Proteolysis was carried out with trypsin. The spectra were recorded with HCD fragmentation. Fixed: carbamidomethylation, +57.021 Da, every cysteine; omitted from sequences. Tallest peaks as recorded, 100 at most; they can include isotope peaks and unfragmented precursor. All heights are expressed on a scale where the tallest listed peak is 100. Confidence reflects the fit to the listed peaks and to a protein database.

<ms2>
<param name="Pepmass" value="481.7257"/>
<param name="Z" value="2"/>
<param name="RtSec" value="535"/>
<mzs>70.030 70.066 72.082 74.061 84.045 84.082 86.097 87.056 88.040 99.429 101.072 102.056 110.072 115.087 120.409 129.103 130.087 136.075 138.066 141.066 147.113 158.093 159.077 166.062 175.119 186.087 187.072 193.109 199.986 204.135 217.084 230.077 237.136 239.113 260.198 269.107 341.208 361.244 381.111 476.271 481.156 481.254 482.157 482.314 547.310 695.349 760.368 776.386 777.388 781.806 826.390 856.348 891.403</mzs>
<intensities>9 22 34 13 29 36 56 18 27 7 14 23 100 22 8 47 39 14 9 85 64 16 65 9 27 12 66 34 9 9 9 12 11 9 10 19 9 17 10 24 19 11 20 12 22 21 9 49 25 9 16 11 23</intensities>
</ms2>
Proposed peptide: ADDNADTIK, probability 99%
Mass error: +1.7 ppm
Cleavages seen: 7 of 8
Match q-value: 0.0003
Peak identities: [(74.061, "immonium T"), (84.082, "immonium K-NH3"), (86.097, "immonium L/I"), (87.056, "immonium N"), (88.040, "immonium D"), (129.103, "y1-H2O"), (130.087, "y1-NH3"), (147.113, "y1"), (159.077, "a2"), (187.072, "b2"), (260.198, "y2"), (361.244, "y3"), (476.271, "y4"), (547.310, "y5"), (776.386, "y7"), (777.388, "y7 iso1"), (891.403, "y8")]